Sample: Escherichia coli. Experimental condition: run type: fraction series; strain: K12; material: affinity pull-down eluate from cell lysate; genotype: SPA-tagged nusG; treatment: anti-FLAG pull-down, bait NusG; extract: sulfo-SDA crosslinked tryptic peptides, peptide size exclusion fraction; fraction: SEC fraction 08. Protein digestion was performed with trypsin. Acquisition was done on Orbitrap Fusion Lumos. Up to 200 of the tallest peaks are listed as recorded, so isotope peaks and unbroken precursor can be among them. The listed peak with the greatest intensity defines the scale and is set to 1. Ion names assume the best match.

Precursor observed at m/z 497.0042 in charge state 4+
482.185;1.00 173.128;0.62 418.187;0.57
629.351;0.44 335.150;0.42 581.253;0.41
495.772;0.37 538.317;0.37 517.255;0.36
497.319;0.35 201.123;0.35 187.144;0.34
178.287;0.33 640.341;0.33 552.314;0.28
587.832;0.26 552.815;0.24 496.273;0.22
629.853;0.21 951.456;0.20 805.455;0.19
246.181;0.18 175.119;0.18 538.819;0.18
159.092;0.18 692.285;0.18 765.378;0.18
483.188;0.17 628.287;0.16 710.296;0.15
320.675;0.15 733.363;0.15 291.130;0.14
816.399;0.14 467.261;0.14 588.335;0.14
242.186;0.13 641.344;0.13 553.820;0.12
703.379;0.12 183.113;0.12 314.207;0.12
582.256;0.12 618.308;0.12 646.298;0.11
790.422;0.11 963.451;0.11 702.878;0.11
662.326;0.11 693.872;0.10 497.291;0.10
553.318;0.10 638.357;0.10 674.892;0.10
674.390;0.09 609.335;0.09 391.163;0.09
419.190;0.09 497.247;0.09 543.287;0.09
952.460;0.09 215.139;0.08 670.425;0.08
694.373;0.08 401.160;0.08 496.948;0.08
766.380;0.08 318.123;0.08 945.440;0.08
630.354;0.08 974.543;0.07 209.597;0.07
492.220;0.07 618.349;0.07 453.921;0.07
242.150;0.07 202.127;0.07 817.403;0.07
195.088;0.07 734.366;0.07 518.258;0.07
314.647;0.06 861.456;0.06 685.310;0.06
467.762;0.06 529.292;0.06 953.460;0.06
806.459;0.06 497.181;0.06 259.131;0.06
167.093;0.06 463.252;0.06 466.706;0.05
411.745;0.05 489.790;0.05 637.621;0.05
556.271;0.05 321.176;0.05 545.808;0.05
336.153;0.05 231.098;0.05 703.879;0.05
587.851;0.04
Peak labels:
175.12,y1
335.15,y2
482.19,y3
581.25,y4
291.13,y4^2
710.30,y5
201.12,b2
314.21,b3
805.46,b7
467.26,b8^2
552.31,b10^2
587.83,b11^2
638.36,b12^2
702.88,b13^2
318.12,y2-NH3
418.19,y3-CH4SO
517.26,y4-CH4SO
259.13,y4-CH4SO^2
646.30,y5-CH4SO
692.29,y5-H2O
183.11,b2-H2O
629.35,b12-H2O^2
693.87,b13-H2O^2
173.13,a2
231.10,internal TE
242.15,internal GLA
242.19,internal LK
492.22,internal PEHQ
662.33,internal PEHQGL
202.13,b2 iso1
336.15,y2 iso1
419.19,y3-CH4SO iso1
467.76,b8^2 iso1
483.19,y3 iso1
518.26,y4-CH4SO iso1
552.82,b10^2 iso1
553.32,b10^2 iso2
553.82,b10^2 iso3
582.26,y4 iso1
588.34,b11^2 iso1
629.85,b12-H2O^2 iso1
630.35,b12-H2O^2 iso2
694.37,b13-H2O^2 iso1
703.38,b13^2 iso1
703.88,b13^2 iso2
806.46,b7 iso1
Putative peptide: SLLKPEHQGLATEVM[Oxidation]C[Carbamidomethyl]R
Reliability: 0.99
Runners-up: none found
Formula: C83H141N25O27S2 | Theoretical neutral mass: 1983.9870 Da | Matched intensity: 56% | Bond coverage: 11 of 16 | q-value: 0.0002 | Neutral mass: 1983.988 Da | Order not fixed by the main ion series: S1-L2, K4-H7, G9-L10